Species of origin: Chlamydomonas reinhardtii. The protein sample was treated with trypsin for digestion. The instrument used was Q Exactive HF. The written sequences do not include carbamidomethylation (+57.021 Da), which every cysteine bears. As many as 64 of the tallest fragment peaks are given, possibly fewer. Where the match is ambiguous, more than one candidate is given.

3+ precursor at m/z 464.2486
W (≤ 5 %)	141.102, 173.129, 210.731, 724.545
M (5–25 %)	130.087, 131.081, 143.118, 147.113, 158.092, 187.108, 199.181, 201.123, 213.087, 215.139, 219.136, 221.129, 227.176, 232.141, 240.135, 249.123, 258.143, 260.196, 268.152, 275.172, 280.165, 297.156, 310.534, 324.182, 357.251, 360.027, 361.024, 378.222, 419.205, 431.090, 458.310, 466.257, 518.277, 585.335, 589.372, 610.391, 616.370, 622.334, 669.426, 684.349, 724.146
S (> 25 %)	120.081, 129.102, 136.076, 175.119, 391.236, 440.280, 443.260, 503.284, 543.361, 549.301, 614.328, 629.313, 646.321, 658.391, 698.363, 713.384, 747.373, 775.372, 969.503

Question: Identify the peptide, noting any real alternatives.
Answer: FDRVQELLDQK
Certainty: confident

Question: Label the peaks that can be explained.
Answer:
147.113 y1
275.172 y2
503.284 y4
616.370 y5
622.334 y10 2+
419.205 b3
518.277 b4
646.321 b5
775.372 b6
129.102 y1-H2O
130.087 y1-NH3
258.143 y2-NH3
629.313 b5-NH3
120.081 Imm-F

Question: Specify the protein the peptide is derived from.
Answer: Glycerol-3-phosphate acyltransferase, chloroplastic (CHLRE_02g143000v5, A0A2K3E3Z9), residues 162 to 172.

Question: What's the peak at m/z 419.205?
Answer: It is b3 at m/z 419.205: the first 3 residues (FDR), charge 1+.

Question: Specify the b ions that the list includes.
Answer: b3, b4, b5 and b6.